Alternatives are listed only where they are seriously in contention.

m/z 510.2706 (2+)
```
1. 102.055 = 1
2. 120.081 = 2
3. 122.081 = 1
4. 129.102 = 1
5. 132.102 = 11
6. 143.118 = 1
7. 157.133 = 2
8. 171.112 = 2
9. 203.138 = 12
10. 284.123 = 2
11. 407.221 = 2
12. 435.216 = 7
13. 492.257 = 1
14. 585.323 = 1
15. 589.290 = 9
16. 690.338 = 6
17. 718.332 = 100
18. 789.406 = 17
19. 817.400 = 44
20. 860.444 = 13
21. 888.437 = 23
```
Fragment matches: 132.102 [y1 +L]; 203.138 [y2 +A]; 585.323 [y6]; 435.216 [b3 +RMF]; 589.290 [b5 +PG]; 718.332 [b6 +E]; 817.400 [b7 +V]; 888.437 [b8 +A]; 407.221 [a3]; 690.338 [a6]; 789.406 [a7]; 860.444 [a8]; 143.118 [int(VA-CO)]; 171.112 [int(VA)]; 284.123 [int(PGE)]; 102.055 [E immonium]; 120.081 [F immonium]
Interpretation: RMFPGEVAL (confident)
Modifications: none
Chemical formula: C46H74N12O12S
Theoretical neutral mass: 1018.5270 Da
Explained intensity: 98%
Bonds covered: 5 of 8
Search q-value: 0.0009

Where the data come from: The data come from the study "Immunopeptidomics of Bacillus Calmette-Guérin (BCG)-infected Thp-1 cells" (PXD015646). Sample conditions: organism: Homo sapiens infected with Mycobacterium bovis BCG; strain: THP-1; material: macrophage-like cells (PMA-differentiated); treatment: infection with BCG-GFP; extract: HLA class I-bound peptides (W6/32 immunoprecipitation); fraction: pooled odd HPLC fractions. No protease digestion was performed before the peptides were measured. Spectra from Orbitrap Fusion Lumos.